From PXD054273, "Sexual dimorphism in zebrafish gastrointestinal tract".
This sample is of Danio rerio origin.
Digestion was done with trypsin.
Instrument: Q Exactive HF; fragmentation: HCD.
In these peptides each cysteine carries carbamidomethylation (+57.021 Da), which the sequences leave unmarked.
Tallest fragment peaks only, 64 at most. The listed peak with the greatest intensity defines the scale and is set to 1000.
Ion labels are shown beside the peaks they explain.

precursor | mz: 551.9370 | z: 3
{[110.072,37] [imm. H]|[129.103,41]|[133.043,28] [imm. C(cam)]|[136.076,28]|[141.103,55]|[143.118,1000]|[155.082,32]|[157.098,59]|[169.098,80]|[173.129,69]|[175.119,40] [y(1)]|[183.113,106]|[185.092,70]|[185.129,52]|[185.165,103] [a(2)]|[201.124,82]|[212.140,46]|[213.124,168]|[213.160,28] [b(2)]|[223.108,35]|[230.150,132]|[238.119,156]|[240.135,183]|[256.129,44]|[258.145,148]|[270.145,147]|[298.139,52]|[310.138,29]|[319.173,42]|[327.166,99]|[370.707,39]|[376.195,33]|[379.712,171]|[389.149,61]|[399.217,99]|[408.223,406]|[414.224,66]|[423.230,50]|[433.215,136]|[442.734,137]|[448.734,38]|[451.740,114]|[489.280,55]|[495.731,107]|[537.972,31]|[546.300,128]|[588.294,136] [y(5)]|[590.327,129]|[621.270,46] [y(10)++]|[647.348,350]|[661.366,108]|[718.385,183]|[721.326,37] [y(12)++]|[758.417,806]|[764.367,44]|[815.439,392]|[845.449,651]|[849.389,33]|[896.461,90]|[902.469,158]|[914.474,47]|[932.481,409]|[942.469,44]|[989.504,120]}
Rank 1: IVSLHCNNQPCGVR
Confidence: probable, 90%
Close rivals: none
Mods: only the fixed ones | Calculated monoisotopic mass: 1652.7875 Da | Matched intensity: 5% | Neutral mass: 1652.789 Da | Order not fixed by the main ion series: I1-V2, S3-L4, H5-Q9, P10-V13